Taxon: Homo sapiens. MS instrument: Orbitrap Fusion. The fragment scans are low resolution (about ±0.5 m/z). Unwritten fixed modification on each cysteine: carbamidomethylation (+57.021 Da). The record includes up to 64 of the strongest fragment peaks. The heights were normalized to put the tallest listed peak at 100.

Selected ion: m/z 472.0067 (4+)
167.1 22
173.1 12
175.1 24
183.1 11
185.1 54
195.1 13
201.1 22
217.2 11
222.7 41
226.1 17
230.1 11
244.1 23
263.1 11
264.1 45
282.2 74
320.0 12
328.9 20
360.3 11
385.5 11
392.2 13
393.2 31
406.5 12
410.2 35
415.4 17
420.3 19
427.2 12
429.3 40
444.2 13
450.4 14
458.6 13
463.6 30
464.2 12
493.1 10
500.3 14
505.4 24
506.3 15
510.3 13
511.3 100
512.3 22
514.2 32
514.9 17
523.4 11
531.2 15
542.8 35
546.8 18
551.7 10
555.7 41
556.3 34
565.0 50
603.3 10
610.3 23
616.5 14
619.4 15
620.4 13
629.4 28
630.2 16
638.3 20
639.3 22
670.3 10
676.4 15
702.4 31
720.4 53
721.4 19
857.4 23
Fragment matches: [(185.1, "y1"), (282.2, "y2"), (410.2, "y3"), (511.3, "y4"), (610.3, "y5"), (264.1, "b2"), (393.2, "b3"), (619.4, "b5"), (720.4, "b6"), (857.4, "b7"), (429.3, "b7^2"), (523.4, "b9^2"), (638.3, "b11^2"), (167.1, "y1-H2O"), (392.2, "y3-H2O"), (702.4, "b6-H2O"), (565.0, "b10-H2O^2"), (512.3, "y4+i")]
Interpretation: R(+10.01)PELLTHSTTEVTQPR(+10.01) - 99%
Mass error: +0.5 ppm; Bond coverage: 11 of 15; Source protein: General transcription factor II-I (GTF2I, P78347); Protein's organism: Homo sapiens; Stretches of unproven order: R1-P2, S8-T9, T10-E11